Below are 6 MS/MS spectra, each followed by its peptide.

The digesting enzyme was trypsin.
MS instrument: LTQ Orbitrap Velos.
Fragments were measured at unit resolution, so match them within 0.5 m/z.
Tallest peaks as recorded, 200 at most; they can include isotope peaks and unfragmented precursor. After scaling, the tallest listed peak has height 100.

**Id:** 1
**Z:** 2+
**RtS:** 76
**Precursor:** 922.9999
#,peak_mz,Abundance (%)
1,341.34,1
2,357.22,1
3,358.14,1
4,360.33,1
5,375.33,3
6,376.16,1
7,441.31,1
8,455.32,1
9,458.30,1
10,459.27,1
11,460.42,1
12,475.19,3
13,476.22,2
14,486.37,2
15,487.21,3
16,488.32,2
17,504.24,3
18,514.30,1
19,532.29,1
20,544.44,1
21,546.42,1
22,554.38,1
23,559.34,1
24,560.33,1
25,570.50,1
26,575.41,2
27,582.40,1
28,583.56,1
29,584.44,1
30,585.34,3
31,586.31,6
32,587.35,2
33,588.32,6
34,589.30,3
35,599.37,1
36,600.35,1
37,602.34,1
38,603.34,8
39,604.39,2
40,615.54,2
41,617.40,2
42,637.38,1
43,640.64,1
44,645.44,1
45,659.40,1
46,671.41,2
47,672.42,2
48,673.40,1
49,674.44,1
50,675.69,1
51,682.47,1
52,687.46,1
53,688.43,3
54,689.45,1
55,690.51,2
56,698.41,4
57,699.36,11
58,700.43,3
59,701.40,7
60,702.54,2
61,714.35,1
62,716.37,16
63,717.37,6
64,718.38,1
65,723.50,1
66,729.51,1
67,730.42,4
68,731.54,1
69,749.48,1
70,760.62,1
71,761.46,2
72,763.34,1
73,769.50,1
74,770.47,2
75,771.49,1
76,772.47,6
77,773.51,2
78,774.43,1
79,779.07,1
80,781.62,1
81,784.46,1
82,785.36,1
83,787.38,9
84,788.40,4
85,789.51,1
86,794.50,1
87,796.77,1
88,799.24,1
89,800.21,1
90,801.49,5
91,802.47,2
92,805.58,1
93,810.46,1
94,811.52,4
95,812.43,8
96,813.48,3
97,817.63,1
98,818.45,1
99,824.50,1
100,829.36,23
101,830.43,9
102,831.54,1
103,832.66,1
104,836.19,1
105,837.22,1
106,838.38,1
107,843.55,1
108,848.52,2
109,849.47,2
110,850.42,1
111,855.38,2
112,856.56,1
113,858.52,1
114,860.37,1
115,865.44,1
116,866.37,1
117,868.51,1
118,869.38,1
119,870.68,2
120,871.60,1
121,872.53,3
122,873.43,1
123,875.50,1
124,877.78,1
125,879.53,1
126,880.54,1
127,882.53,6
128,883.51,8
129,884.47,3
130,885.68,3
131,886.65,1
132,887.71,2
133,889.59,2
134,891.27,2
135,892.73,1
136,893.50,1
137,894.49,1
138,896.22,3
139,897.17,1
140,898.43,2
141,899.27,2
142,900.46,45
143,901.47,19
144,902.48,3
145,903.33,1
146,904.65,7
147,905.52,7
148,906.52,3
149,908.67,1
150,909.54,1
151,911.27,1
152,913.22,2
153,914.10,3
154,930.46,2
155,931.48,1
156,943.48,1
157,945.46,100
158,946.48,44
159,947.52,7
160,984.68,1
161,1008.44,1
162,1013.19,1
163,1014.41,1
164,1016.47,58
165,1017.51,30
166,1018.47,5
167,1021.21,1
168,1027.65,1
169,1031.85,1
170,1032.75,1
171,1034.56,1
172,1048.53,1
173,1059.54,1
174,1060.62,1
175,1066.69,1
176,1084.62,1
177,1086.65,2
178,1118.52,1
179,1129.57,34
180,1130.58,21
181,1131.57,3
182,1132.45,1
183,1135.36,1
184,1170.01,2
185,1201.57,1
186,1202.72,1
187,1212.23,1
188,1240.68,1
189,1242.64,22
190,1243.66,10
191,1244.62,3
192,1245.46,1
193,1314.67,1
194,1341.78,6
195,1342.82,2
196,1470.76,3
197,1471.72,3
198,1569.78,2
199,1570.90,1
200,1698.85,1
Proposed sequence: QFVEVIIAPSATEEALK, probability 99%
Peak identities:
ion	m/z
y(9)	945.46
y(10)	1016.47
b(8)	900.46
y(9) M+1	946.48
y(11)	1129.57
y(10) M+1	1017.51
b(7)	829.36
y(12)	1242.64
y(11) M+1	1130.58
b(8) M+1	901.47
b(6)	716.37
b(6)-NH3	699.36
y(12) M+1	1243.66
b(5)	603.34
b(8)-NH3	883.51
b(7)-NH3	812.43
b(5)-NH3	586.31
b(8)-H2O	882.53
b(6) M+1	717.37
y(13)	1341.78
a(7)	801.49
b(6)-H2O	698.41
b(7)-H2O	811.52
b(5)-H2O	585.34
b(6)-NH3 M+1	700.43
y(14)	1470.76
a(6)	688.43
precursor-H2O²⁺	914.10
b(8)-NH3 M+1	884.47
b(4)	504.24
y(5)	589.30
y(14) M+1	1471.72
b(7)-NH3 M+1	813.48
b(4)-NH3	487.21
a(8)	872.53
y(13) M+1	1342.82
b(5)-NH3 M+1	587.35
b(5) M+1	604.39

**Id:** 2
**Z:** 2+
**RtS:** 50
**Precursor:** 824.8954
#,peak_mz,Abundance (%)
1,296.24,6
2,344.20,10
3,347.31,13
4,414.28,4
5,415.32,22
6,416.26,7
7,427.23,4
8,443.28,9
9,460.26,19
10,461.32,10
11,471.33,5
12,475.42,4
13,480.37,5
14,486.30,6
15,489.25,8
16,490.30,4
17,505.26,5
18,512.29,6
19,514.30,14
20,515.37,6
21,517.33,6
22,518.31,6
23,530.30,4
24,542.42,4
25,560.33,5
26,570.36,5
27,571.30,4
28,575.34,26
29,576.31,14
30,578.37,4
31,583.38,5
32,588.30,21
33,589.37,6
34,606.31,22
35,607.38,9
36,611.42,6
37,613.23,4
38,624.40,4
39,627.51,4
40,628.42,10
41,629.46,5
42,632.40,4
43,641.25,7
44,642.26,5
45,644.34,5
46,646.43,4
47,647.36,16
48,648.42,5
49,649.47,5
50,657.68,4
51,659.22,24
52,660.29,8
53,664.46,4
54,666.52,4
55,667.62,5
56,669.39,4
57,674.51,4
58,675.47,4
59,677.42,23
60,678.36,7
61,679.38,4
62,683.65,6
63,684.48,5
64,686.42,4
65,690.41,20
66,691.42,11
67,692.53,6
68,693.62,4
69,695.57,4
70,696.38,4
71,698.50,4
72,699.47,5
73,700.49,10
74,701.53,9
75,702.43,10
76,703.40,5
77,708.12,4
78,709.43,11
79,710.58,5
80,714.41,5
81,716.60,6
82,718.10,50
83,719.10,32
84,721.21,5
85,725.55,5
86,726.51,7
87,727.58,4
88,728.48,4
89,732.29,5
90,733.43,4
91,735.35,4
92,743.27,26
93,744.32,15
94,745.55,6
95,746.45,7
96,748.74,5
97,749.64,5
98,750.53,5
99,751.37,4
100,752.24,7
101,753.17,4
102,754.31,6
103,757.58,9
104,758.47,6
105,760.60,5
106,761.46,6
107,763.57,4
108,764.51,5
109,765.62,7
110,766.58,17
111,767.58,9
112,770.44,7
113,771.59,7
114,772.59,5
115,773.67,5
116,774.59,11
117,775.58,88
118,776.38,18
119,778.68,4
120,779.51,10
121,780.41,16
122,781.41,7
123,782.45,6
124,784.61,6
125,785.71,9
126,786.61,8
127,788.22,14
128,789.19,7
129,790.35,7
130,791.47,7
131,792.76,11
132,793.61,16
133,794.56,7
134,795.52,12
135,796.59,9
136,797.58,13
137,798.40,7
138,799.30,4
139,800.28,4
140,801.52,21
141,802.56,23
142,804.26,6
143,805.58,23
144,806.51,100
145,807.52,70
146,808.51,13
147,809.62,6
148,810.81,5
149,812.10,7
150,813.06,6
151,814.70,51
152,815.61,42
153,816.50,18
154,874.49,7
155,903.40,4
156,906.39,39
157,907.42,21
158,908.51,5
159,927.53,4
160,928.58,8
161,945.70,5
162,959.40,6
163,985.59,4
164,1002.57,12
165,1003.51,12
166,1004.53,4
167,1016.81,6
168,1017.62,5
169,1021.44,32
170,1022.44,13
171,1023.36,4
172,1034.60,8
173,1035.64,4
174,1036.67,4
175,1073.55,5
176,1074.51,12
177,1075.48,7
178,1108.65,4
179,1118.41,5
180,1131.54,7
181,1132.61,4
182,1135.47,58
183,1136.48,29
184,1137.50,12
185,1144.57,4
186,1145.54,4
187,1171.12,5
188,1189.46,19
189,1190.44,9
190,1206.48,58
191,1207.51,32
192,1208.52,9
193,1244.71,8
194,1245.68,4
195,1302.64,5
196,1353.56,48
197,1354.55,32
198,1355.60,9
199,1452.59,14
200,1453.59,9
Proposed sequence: VPVFANDSEDDITAR, probability 90%
Peak identities:
ion	m/z
y(14)²⁺	775.58
y(11)	1206.48
y(10)	1135.47
y(12)	1353.56
y(8)	906.39
y(12) M+1	1354.55
y(11) M+1	1207.51
y(9)	1021.44
y(10) M+1	1136.48
y(5)	575.34
b(7)	743.27
y(12)²⁺	677.42
a(4)	415.32
y(8) M+1	907.42
y(6)	690.41
y(4)	460.26
b(11)	1189.46
b(7) M+1	744.32
b(5)	514.30
y(13)	1452.59
y(9) M+1	1022.44
y(3)	347.31
b(10)	1074.51
y(6) M+1	691.42
b(6)	628.42
y(13) M+1	1453.59
b(11) M+1	1190.44
b(4)	443.28
b(10) M+1	1075.48
b(3)	296.24
b(9)	959.40
a(5)	486.30
b(5) M+1	515.37
b(6) M+1	629.46
b(12)	1302.64
y(10)-NH3	1118.41

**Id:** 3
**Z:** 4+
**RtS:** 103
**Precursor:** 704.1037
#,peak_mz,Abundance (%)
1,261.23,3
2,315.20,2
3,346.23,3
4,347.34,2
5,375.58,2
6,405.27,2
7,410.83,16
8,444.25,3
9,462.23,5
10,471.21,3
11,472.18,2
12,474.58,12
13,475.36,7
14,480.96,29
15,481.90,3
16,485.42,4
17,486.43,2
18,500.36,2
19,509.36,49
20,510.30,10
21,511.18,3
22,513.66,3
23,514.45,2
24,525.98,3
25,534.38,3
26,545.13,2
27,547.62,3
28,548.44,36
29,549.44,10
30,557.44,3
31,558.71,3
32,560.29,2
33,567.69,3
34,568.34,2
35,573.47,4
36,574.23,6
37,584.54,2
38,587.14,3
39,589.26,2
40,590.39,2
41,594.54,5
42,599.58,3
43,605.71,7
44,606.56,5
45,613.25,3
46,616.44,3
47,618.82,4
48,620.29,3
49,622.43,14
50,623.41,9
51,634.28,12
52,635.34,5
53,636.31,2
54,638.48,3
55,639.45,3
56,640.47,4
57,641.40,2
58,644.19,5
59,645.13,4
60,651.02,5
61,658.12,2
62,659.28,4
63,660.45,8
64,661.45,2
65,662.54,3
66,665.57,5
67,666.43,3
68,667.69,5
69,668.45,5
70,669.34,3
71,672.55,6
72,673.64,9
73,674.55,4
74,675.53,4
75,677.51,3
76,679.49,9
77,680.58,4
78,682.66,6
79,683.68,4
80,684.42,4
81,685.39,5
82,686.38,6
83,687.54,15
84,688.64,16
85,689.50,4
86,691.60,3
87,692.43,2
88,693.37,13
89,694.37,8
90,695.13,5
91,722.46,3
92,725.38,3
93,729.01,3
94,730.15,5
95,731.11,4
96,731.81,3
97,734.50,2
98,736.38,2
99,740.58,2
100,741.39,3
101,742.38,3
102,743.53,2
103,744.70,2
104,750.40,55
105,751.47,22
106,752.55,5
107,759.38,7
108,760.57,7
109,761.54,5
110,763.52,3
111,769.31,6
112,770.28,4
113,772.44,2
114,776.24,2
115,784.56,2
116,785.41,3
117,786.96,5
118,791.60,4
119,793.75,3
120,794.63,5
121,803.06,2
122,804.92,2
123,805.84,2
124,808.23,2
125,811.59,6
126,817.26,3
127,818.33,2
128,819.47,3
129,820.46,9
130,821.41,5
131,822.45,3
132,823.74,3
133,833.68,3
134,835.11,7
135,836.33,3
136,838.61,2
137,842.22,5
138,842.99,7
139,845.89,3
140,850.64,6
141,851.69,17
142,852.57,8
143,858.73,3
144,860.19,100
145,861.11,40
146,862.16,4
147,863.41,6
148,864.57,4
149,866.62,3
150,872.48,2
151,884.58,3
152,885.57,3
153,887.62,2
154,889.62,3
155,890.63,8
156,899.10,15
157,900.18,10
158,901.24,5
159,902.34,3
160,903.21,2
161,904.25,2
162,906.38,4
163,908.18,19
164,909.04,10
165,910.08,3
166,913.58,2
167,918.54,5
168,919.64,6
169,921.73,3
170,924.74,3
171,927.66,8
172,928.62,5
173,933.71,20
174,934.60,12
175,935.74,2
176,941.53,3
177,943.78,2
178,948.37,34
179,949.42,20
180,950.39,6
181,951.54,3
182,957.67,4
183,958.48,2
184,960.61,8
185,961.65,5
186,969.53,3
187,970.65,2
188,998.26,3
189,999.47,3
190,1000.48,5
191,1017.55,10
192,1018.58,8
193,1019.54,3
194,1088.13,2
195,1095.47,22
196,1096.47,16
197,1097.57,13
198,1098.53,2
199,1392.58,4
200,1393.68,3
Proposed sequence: LM(+15.99)PEFWQFPTVSM(+15.99)GLGPIGAIYQAK, probability 99%
Peak identities:
ion	m/z
y(17)²⁺	860.19
y(7)	750.40
y(4) or y(10)²⁺	509.36
b(8)²⁺	548.44
b(7)	948.37
y(9)²⁺	480.96
b(8)	1095.47
y(7) M+1	751.47
y(18)²⁺	933.71
b(7) M+1	949.42
b(6)²⁺	410.83
b(15)²⁺	899.10
y(5)	622.43
y(6)	693.37
b(5)	634.28
y(10)	1017.55
b(6)	820.46
b(16)²⁺	927.66
y(9)	960.61
y(10) M+1	1018.58
b(6) M+1	821.41
y(9) M+1	961.65
b(5) M+1	635.34
y(3)	346.23

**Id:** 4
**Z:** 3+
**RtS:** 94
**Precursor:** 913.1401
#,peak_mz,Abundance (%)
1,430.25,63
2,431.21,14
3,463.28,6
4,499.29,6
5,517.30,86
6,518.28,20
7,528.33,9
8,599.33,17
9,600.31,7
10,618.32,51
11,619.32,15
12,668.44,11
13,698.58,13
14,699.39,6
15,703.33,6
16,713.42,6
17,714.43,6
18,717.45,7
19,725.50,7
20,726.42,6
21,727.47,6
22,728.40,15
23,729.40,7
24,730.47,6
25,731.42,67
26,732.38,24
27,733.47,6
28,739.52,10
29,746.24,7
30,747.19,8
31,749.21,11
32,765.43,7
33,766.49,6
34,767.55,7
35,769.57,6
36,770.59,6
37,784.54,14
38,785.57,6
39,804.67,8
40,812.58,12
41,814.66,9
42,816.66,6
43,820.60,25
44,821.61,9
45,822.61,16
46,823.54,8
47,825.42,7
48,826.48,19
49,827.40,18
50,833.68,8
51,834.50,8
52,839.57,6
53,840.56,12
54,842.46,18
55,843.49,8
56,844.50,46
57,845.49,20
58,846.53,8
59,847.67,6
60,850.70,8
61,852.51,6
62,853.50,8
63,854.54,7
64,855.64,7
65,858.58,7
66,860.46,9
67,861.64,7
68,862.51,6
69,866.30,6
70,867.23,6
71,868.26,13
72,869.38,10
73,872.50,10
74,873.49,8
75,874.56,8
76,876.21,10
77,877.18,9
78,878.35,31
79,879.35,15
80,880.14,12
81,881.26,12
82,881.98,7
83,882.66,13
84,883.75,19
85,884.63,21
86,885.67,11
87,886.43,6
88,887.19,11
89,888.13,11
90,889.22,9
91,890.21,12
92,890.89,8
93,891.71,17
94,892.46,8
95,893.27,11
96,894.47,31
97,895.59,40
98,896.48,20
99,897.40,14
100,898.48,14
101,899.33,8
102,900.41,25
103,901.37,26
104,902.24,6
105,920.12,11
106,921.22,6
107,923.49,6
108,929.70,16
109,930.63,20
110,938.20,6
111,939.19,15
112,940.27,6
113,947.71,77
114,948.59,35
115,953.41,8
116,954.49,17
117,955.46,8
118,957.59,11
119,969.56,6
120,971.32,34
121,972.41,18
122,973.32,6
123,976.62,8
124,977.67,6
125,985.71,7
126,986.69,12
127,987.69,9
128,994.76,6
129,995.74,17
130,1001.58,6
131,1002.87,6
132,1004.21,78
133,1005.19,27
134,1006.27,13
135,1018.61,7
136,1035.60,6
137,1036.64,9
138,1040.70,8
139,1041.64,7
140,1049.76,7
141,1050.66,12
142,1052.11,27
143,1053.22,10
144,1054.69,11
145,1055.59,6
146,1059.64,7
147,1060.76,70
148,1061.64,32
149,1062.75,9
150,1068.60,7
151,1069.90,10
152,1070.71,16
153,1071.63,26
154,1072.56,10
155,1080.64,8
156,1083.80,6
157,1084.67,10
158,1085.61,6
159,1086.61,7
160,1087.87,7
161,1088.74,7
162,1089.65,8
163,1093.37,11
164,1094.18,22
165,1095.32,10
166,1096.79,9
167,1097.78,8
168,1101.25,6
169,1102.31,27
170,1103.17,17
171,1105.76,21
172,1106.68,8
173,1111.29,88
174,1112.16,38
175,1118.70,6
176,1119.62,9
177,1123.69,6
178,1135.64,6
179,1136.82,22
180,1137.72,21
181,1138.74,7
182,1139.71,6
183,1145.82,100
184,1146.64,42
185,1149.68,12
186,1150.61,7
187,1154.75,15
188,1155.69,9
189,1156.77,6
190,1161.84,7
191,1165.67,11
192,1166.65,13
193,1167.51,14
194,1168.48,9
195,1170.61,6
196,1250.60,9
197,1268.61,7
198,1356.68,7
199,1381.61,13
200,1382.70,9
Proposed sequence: GEVELAENEPVTIDAVNLIITSPEGK, probability 99%
Peak identities:
ion	m/z
b(22)-H2O²⁺	1145.82
b(21)²⁺	1111.29
y(5)	517.30
b(19)²⁺	1004.21
b(18)²⁺	947.71
b(20)²⁺	1060.76
y(7)	731.42
y(4)	430.25
y(6)	618.32
y(8)	844.50
b(9)	971.32
y(10)	1071.63
y(7) M+1	732.38
y(21)²⁺	1105.76
y(5) M+1	518.28
y(8) M+1	845.49
y(8)-H2O or y(16)-H2O²⁺	826.48
b(9) M+1	972.41
b(8)	842.46
b(6)	599.33
b(7)	728.40
y(6) M+1	619.32
b(22)²⁺	1154.75
y(4) M+1	431.21
b(11)	1167.51
b(15)²⁺	784.54
b(13)	1381.61
y(9)	957.59
y(10) M+1	1072.56
b(12)-H2O	1250.60
b(13) M+1	1382.70
b(11) M+1	1168.48
b(5)	528.33
b(8) M+1	843.49
b(9)-H2O	953.41
b(10)	1068.60
b(12)	1268.61
b(7) M+1	729.40
y(13)	1356.68
y(5)-H2O	499.29
y(11)	1170.61
y(7)-H2O	713.42

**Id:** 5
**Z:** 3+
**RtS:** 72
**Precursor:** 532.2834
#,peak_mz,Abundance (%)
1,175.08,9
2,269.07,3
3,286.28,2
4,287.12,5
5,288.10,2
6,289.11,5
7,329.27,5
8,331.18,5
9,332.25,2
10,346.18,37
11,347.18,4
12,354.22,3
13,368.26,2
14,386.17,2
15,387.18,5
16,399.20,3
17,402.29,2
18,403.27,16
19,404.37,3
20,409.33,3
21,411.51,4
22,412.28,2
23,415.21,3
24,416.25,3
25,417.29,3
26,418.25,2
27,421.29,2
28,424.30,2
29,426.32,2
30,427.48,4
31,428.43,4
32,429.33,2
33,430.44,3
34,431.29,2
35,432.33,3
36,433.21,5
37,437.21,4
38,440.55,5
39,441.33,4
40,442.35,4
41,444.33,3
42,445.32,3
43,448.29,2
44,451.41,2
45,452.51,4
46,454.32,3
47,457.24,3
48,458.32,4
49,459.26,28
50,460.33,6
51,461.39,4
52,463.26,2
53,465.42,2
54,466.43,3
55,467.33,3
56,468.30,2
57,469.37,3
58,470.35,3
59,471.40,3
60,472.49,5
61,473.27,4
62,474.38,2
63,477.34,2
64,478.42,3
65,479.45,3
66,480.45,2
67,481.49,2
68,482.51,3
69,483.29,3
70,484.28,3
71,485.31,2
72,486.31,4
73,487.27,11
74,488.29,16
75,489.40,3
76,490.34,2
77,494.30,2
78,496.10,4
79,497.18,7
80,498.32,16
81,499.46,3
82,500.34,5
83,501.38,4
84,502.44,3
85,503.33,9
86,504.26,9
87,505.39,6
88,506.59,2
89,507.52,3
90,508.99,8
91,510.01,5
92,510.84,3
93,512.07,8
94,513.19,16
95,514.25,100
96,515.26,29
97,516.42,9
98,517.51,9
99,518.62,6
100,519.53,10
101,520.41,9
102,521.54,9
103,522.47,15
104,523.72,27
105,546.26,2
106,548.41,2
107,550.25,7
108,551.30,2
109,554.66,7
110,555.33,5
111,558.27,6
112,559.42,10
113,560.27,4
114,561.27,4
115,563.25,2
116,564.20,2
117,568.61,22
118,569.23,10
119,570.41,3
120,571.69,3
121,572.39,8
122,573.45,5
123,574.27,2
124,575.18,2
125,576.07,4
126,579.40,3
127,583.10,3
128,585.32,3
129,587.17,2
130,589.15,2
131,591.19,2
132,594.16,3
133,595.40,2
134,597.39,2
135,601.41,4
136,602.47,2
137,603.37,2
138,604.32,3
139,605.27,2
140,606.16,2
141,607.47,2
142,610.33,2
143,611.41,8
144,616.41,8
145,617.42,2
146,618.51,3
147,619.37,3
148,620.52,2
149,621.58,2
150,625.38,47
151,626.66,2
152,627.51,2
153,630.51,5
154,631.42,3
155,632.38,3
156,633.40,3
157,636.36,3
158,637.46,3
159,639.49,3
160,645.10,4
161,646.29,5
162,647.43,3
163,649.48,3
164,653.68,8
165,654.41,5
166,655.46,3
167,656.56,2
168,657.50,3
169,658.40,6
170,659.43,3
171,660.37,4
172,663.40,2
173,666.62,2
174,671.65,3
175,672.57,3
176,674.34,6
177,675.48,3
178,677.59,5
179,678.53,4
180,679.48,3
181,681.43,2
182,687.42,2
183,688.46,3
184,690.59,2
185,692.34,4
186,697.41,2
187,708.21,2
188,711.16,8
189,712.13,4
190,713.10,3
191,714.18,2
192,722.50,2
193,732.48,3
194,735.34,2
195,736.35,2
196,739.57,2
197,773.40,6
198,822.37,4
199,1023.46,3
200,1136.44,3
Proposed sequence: SKTDELVSYLIGNR, probability 99%
Peak identities:
ion	m/z
b(11)²⁺	625.38
y(3)	346.18
y(4)	459.26
b(10)²⁺	568.61
y(1)	175.08
b(9)-H2O²⁺ or y(13)³⁺	503.33
b(13)²⁺	711.16
b(9)²⁺	512.07
y(5)	572.39
b(6)	674.34
b(7)	773.40
y(4) M+1	460.33
b(6) M+1	675.48
b(9)	1023.46

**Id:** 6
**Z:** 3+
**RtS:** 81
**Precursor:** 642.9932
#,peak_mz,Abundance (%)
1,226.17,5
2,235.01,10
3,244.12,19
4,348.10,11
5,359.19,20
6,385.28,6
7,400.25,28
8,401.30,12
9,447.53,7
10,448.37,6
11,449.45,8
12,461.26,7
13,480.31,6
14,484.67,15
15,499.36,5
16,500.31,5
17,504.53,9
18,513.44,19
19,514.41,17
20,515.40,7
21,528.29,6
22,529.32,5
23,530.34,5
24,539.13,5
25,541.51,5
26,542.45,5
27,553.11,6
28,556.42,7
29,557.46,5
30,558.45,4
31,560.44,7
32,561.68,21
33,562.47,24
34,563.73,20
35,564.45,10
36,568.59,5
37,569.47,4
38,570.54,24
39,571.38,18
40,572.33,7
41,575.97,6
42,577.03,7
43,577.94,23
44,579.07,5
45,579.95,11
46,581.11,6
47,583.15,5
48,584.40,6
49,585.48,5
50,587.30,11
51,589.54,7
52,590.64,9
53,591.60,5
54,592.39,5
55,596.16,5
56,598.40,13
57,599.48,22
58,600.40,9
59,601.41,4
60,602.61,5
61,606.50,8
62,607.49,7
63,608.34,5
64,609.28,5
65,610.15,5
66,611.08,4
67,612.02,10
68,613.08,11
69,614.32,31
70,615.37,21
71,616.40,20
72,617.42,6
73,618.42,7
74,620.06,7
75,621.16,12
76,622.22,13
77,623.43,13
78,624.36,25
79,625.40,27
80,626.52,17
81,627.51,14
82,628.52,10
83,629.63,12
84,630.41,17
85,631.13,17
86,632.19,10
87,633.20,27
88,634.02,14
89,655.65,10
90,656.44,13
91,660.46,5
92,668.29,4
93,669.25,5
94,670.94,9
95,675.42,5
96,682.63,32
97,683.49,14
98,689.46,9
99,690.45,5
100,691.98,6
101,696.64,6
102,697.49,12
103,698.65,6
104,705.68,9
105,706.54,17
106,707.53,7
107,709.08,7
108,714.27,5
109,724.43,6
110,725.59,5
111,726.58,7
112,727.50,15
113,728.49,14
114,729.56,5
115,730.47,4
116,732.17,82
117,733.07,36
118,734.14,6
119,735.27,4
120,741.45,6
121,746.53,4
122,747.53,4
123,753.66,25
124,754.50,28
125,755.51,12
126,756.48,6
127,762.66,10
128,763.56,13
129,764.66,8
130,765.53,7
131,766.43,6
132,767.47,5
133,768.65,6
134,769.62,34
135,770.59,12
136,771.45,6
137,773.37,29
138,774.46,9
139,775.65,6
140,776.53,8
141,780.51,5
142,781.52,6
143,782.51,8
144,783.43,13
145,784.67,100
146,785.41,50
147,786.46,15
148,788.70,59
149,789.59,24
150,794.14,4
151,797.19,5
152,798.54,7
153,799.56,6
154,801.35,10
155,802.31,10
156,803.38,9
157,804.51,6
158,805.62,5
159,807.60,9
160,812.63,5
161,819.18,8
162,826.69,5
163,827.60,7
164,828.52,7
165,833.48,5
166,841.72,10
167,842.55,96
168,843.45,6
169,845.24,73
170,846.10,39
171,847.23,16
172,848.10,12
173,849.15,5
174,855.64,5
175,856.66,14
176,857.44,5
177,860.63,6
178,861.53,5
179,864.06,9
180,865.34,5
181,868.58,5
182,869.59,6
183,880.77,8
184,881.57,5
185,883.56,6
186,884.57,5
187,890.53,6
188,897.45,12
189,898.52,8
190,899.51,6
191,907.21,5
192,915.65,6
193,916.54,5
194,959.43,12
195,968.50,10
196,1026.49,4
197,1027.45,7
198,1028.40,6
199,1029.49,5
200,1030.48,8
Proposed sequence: RVEVDGIQAWWDLDPK, probability 99%
Peak identities:
ion	m/z
b(14)²⁺	842.55
b(7)	769.62
y(6)	773.37
b(10)²⁺	577.94
b(5)	599.48
y(3)	359.19
y(2)	244.12
b(6)	656.44
y(7)	959.43
b(7) M+1	770.59
y(9)²⁺	579.95
y(5)	587.30
b(9)	968.50
b(5) M+1	600.40
b(11)²⁺	670.94
y(6) M+1	774.46
b(8)²⁺	449.45
y(8)	1030.48